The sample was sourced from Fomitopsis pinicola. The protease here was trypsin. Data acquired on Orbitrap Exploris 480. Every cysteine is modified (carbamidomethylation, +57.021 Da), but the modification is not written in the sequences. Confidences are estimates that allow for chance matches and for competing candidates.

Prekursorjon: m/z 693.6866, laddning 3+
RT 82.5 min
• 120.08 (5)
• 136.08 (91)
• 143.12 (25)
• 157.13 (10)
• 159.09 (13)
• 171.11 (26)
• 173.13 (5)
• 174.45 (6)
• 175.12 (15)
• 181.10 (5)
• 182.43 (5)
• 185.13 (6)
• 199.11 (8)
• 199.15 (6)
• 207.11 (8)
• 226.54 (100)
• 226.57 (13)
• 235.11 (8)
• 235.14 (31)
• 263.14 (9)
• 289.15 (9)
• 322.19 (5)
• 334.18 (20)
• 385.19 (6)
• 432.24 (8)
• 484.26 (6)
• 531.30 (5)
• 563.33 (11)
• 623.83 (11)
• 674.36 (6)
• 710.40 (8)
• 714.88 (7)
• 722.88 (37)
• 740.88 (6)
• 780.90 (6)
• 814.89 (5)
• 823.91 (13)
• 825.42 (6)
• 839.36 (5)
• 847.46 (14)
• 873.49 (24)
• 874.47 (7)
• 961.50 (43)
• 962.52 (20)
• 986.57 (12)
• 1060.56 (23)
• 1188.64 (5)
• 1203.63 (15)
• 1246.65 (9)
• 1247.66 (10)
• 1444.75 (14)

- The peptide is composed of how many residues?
  17 amino acid residues.

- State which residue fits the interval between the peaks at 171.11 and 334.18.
  Peak-to-peak difference 163.07; matches tyrosine (Y), residue mass 163.06.

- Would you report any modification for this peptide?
  No.

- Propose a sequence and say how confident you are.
  VAYVSDPTWVNHFQIFR, 99%

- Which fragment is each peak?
  imm F 120.08 | imm Y 136.08 | a2 143.12 | imm W 159.09 | b2 171.11 | y1 175.12 | int. PT-H2O 181.10 | int. PT 199.11 | int. YV-CO 235.14 | int. YV 263.14 | y2 322.19 | b3 334.18 | int. PTWV 484.26 | y4 563.33 | y9++ 623.83 | y10++ 674.36 | y5 710.40 | y11++ 722.88 | y13-H2O++ 814.89 | y13++ 823.91 | y6 847.46 | y7 961.50 | y8 1060.56 | y9 1246.65 | y9 M+1 1247.66 | y11 1444.75

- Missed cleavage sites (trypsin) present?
  None were missed.